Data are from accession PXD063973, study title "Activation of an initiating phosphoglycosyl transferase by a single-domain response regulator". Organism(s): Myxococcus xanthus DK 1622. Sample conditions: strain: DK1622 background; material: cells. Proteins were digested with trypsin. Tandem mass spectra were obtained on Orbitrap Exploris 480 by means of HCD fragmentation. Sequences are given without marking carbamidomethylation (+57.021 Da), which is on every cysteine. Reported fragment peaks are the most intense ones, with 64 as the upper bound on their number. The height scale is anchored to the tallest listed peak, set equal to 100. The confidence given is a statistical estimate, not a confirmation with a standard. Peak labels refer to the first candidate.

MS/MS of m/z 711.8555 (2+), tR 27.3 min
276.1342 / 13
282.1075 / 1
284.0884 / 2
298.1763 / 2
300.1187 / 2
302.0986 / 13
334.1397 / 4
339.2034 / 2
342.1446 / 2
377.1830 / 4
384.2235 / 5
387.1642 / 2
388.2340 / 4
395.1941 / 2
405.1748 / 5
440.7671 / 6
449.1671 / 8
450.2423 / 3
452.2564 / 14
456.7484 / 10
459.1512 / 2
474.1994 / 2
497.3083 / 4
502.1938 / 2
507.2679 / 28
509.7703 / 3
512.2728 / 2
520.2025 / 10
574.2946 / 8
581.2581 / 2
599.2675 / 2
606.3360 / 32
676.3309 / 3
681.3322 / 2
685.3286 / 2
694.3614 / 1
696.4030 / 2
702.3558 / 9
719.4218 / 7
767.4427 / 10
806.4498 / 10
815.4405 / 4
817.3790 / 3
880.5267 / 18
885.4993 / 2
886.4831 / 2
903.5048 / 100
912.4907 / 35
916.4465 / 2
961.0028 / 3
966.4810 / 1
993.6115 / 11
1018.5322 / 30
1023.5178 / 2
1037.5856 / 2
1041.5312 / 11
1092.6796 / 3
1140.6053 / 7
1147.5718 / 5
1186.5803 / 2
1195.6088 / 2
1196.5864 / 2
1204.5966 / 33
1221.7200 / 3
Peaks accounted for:
- y4+, 450.2423
- y5+ +G, 507.2679
- y6+ +V, 606.3360
- y7+ +I, 719.4218
- y8+ +S, 806.4498
- y9+ +P, 903.5048
- y9++, 452.2564
- y10+ +D, 1018.5322
- y10++, 509.7703
- y11+ +E, 1147.5718
- y11++, 574.2946
- y12+ +G, 1204.5966
- y13++ +F, 676.3309
- b3+ +AFG, 276.1342
- b4+ +E, 405.1748
- b5+ +D, 520.2025
- b8+ +PSI, 817.3790
- b9+ +V, 916.4465
- y9-H2O+, 885.4993
- y9-NH3+, 886.4831
- y12-H2O+, 1186.5803
- b4-H2O+, 387.1642
- b5-H2O+, 502.1938
- a4+, 377.1830
- internal DPS-H2O, 282.1075
- internal GED-H2O, 284.0884
- internal PSI, 298.1763
- internal DPS, 300.1187
- internal GED, 302.0986
- internal FGE, 334.1397
- internal FGED, 449.1671
Sequence: AFGEDPSIVGGFAR [0.99]
PTMs: none | Cleavages seen: 10 of 13 | From protein: Acetyl-coenzyme A carboxylase carboxyl transferase subunit alpha (accA, Q1D555) | Organism: Myxococcus xanthus | Precursor neutral mass: 1421.696 Da | Order not fixed by the main ion series: G11-R14
Probably mixed in: KAVGPATAAILVEPIQGEGGVR (3+, m/z 711.74): b8+ 696.4030, y7+ 702.3558, b9+ 767.4427, y8+ 815.4405, b10+ 880.5267, y9+ 912.4907, b11+ 993.6115, y10+ 1041.5312, b12+ 1092.6796, y11+ 1140.6053, b13+ 1221.7200